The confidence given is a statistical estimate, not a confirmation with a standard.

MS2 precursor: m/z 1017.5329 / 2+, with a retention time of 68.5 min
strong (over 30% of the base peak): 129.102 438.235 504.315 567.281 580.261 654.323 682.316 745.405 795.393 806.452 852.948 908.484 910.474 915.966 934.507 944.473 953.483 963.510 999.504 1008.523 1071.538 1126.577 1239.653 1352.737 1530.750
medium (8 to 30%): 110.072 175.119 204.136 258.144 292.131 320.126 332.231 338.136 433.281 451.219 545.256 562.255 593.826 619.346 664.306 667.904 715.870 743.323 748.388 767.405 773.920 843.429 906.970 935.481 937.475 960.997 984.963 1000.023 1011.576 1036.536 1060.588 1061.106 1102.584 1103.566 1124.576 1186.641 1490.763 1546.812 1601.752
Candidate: ITDSAGHILYSKEDATKGK
Certainty: 99%
Other candidates: none close
Monoisotopic mass: 2033.0429 Da; Precursor error: +4.1 ppm; Explained intensity: 69%; Residues whose order the peaks leave open: S4-A5, S11-K12
Peak labels: 204.136 -> y2; 332.231 -> y3; 433.281 -> y4; 504.315 -> y5; 619.346 -> y6; 748.388 -> y7; 963.510 -> y9; 1126.577 -> y10; 1239.653 -> y11; 1352.737 -> y12; 745.405 -> y13++; 1546.812 -> y14; 773.920 -> y14++; 852.948 -> y16++; 910.474 -> y17++; 960.997 -> y18++; 545.256 -> b6; 682.316 -> b7; 795.393 -> b8; 908.484 -> b9; 1071.538 -> b10; 1530.750 -> b14; 1601.752 -> b15; 915.966 -> b17++; 944.473 -> b18++; 129.102 -> y1-H2O; 664.306 -> b7-H2O; 906.970 -> b17-H2O++; 935.481 -> b18-H2O++; 654.323 -> a7; 767.405 -> a8; 1008.523 -> precursor-H2O++; 258.144 -> int. KE; 110.072 -> imm(H)

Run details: Organism of origin: Homo sapiens. Conditions of this sample: strain: HCC1937; material: cells; extract: HLA class I bound peptides (immunoprecipitation); method: Q Exactive. The fragments were produced by HCD.